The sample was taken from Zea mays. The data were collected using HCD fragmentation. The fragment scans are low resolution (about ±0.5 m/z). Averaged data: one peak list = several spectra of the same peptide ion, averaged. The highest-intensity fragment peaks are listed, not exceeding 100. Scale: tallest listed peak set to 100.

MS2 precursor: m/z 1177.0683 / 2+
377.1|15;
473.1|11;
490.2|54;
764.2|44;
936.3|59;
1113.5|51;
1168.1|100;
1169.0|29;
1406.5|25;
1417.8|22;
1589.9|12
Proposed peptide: KFVDISKEDLELGDEEEETK (confidence 90%)
Modified residues: none | Monoisotopic mass: 2352.1220 Da | Matched intensity: 93% | Bond coverage: 6 of 19
Fragment assignments:
377.1 y3
473.1 b4-NH3
490.2 b4
764.2 y6
936.3 y8
1113.5 y19^2
1168.1 parent-H2O^2
1406.5 y12
1417.8 b12
1589.9 b14